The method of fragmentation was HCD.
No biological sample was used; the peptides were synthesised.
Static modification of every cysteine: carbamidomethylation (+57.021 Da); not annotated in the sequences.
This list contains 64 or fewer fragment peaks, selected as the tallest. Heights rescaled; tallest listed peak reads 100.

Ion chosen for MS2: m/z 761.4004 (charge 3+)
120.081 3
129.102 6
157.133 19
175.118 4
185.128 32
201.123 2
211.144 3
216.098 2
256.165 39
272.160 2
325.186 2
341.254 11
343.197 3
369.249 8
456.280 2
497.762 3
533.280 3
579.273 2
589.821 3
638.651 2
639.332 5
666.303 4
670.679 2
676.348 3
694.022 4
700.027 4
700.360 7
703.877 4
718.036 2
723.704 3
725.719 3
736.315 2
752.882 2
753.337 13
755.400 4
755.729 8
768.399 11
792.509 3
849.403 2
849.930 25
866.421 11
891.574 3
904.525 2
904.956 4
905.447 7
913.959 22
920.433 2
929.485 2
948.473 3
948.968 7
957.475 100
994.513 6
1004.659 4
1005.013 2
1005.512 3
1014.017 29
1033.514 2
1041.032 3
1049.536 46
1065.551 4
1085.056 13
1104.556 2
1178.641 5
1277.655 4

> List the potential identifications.
LAALSQYEEVLAKISSTSTDR
How sure: 99%

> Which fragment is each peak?
957.475 -> y17^2, 1049.536 -> y19^2, 256.165 -> b3, 185.128 -> b2, 1014.017 -> y18^2, 849.930 -> y15^2, 913.959 -> y16^2, 157.133 -> a2, 753.337 -> y7, 1085.056 -> y20^2, 768.399 -> y14^2, 866.421 -> y8, 341.254 -> a4, 755.729 -> precursor-NH3^3, 369.249 -> b4, 700.360 -> y19^3 iso1, 948.968 -> y17-NH3^2, 905.447 -> y16-NH3^2, 994.513 -> y9, 1178.641 -> y11, 755.400 -> precursor-H2O^3, 666.303 -> y6, 1065.551 -> y10, 904.956 -> y16-H2O^2, 700.027 -> y19^3, 703.877 -> y13^2, 175.118 -> y1, 948.473 -> y17-H2O^2, 589.821 -> y11^2, 676.348 -> y18^3, 343.197 -> int. AALS, 497.762 -> y9^2, 1005.512 -> y18-NH3^2, 723.704 -> y20^3, 533.280 -> y10^2, 1041.032 -> y19-NH3^2, 456.280 -> b5, 201.123 -> int. LS, 216.098 -> int. SQ, 579.273 -> y5, 736.315 -> y7-NH3, 1104.556 -> b10, 272.160 -> int. ALS, 1005.013 -> y18-H2O^2